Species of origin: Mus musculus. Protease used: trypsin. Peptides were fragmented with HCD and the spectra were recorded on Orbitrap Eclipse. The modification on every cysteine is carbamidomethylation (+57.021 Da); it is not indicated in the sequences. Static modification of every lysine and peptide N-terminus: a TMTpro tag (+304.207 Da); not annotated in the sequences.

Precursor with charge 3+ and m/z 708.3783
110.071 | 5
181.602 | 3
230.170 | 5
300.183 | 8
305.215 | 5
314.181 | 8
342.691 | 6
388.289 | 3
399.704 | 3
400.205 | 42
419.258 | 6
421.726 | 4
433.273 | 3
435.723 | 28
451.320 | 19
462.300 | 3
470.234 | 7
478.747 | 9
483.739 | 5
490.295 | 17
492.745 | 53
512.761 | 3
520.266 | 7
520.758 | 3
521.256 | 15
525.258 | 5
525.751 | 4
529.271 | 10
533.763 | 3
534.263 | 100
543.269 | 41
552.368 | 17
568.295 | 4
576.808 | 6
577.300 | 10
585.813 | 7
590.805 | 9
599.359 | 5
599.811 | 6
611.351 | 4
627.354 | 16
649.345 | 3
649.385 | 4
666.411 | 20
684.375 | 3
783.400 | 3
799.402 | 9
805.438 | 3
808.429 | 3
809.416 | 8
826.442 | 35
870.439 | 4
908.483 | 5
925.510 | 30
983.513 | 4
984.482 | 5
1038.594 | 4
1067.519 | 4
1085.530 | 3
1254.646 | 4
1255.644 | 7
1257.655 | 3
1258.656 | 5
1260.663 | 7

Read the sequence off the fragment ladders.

A neutral mass of 2122.113 Da follows from the precursor at m/z 708.3783 with charge 3+.

y-ion series, C-terminus onward, starting at 19.018 (water plus a proton):
y1 451.320: +432.302 = K(+304.21)
y2 552.368: +101.048 = T
y3 666.411: +114.043 = N
y4 826.442: +160.031 = C(+57.02)
y5 925.510: +99.068 = V
y6 1038.594: +113.084 = L/I
The gap from the last y ion to the whole peptide (MH+) is 1084.53, which corresponds to a stretch that the mass alone does not identify

Take a proton (1.007) as the start and read the b series from the N-terminus:
b1 419.258: +418.251 = N with the terminal +304.21
b2 490.295: +71.037 = A
b3 627.354: +137.059 = H
b4 684.375: +57.021 = G
b5 799.402: +115.027 = D
b6 870.439: +71.037 = A
b7 984.482: +114.043 = N
b8 1085.530: +101.048 = T

The matched sequence, NAHGDANTIVCNTK, has a theoretical mass of 2122.109 Da. The steps do not tell L from I, so the letters chosen there are not shown by the ladders.

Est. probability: 99%
Ion assignments: imm. H = 110.071, cleaved tag = 305.215, b3(2+) = 314.181, b4(2+) = 342.691, b5(2+) = 400.205, b1 = 419.258, b6(2+) = 435.723, y1 = 451.320, a2 = 462.300, b7-18(2+) = 483.739, b2 = 490.295, b7(2+) = 492.745, b8-18(2+) = 534.263, b8(2+) = 543.269, y2 = 552.368, b9-18(2+) = 590.805, a3 = 599.359, b9(2+) = 599.811, b3 = 627.354, b10(2+) = 649.345, y3-17 = 649.385, y3 = 666.411, b4 = 684.375, b5 = 799.402, y4-18 = 808.429, y4-17 = 809.416, y4 = 826.442, b6 = 870.439, y5-17 = 908.483, y5 = 925.510, b7 = 984.482, y6 = 1038.594, b8-18 = 1067.519, b8 = 1085.530